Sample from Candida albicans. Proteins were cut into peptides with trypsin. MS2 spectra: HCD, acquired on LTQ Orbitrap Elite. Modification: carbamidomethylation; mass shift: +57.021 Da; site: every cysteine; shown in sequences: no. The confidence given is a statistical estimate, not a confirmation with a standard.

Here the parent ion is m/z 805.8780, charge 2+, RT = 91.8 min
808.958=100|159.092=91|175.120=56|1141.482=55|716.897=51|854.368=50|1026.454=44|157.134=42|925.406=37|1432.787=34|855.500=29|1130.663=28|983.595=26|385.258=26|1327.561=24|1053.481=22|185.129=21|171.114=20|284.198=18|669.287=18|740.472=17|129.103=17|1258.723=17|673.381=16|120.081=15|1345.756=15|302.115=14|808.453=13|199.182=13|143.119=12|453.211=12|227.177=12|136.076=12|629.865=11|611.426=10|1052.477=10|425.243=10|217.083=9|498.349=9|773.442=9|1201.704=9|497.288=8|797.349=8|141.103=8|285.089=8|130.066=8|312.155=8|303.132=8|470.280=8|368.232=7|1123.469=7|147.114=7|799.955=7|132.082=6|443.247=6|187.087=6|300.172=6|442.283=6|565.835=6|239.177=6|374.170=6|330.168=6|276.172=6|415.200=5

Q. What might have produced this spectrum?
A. LGLWDTAGQSEYDR 99%

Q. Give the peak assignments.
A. 175.120 is y1, 453.211 is y3, 669.287 is y5, 797.349 is y6, 854.368 is y7, 925.406 is y8, 1026.454 is y9, 1141.482 is y10, 1327.561 is y11, 171.114 is b2, 284.198 is b3, 470.280 is b4, 1123.469 is y10-H2O, 143.119 is a2, 442.283 is a4, 415.200 is internal-LWD, 136.076 is immonium Y, 159.092 is immonium W

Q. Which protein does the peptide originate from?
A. Rho family GTPase (RAC1, A0A1D8PDV5), residues 53 to 66.

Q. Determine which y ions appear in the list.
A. y1, y3, y5, y6, y7, y8, y9, y10 and y11.